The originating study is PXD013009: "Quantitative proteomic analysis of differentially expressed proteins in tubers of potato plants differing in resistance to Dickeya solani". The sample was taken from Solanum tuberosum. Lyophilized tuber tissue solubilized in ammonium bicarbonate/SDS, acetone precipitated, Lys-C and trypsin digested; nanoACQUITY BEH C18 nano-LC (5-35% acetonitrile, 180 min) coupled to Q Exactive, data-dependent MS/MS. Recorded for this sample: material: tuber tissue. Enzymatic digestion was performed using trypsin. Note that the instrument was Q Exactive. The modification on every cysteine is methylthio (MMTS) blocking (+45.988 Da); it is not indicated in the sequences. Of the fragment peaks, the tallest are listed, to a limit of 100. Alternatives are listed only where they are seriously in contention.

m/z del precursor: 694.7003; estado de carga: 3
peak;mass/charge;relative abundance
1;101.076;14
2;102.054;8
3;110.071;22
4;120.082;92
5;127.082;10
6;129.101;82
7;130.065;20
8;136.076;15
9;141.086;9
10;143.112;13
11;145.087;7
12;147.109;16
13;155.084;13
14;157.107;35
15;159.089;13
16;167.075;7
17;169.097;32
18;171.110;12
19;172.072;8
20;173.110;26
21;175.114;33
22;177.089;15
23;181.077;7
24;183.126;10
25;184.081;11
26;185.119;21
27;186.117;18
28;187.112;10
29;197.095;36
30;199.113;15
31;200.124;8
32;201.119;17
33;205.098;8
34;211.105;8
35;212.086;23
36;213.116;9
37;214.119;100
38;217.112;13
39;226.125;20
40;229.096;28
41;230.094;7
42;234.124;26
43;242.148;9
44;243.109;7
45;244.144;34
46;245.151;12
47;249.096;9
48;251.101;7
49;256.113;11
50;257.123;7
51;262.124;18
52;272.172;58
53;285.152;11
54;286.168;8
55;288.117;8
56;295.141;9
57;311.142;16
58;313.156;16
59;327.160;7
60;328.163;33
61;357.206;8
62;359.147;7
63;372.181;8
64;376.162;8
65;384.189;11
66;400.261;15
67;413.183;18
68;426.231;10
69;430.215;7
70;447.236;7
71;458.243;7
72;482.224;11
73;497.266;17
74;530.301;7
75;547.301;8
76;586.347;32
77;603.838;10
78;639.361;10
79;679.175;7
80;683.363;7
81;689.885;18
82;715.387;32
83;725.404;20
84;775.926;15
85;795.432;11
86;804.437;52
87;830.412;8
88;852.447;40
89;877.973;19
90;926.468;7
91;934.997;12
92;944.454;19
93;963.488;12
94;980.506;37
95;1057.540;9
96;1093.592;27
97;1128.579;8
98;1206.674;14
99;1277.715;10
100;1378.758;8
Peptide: VNNFGTATALIQHEWRPK
Confidence: near certain, 99%
Next best: -
Mods: none
Molecular formula: C94H144N28O26
Theoretical neutral mass: 2081.0807 Da
Precursor error: -0.8 ppm
Bond coverage: 13 of 17
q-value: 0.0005
Order not shown by the fragments: V1-N2, W15-K18
Marked peaks:
Imm-E	102.054
Imm-H	110.071
Imm-F	120.082
Imm-W	159.089
b2-NH3+	197.095
b2+	214.119
b3+	328.163
int(NNF)	376.162
y8++	547.301
y4+	586.347
y9++	603.838
y10++	639.361
y11++	689.885
y5+	715.387
y12++	725.404
y13++	775.926
y14-H2O++	795.432
y14++	804.437
y6+	852.447
y15++	877.973
y16-NH3++	926.468
y16++	934.997
y7-NH3+	963.488
y7+	980.506
y8+	1093.592
y9+	1206.674
y10+	1277.715
y11+	1378.758